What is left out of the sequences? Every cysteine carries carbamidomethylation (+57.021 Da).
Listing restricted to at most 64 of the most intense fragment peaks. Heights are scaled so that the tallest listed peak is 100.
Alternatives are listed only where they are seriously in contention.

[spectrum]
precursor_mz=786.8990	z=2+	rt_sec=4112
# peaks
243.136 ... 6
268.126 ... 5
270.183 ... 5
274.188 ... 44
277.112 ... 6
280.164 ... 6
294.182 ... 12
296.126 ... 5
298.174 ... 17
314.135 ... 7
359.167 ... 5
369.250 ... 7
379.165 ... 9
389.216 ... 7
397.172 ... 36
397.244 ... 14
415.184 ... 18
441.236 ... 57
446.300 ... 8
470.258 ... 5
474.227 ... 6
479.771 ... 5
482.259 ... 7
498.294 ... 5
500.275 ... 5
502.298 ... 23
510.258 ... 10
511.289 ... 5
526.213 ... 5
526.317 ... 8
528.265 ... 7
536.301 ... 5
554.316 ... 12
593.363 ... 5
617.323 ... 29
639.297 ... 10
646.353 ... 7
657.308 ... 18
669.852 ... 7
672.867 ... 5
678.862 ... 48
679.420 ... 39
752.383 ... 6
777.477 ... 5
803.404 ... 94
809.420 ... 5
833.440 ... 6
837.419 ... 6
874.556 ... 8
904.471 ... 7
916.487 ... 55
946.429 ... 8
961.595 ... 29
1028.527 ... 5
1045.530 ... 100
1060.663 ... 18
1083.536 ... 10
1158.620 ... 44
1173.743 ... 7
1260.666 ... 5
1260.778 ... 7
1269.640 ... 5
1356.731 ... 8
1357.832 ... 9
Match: DTPTIEIWDLDVR
Estimated probability: 99%
Modifications: none
Molecular formula: C70H109N17O24
Precursor mass error: +0.2 ppm
Measured neutral mass: 1571.783 Da
Order taken from the database: D1-T2, V12-R13
Annotation:
ion	m/z
int(IE)	243.136
y2	274.188
b3-H2O	296.126
b3	314.135
y3	389.216
b4-H2O	397.172
b4	415.184
int(PTIE)	441.236
a5	500.275
y4	502.298
b5-H2O	510.258
b5	528.265
int(PTIEI)	554.316
y5	617.323
b6-H2O	639.297
b6	657.308
y11-H2O(2+)	669.852
y11(2+)	678.862
b7-H2O	752.383
y6	803.404
y7	916.487
y8	1045.530
y9	1158.620

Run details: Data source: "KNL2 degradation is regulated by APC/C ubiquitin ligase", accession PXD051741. The sample was sourced from Arabidopsis thaliana. Sample details: extract: IgG bead affinity purification, in-gel tryptic digest. Protease used: trypsin. The instrument used was maXis.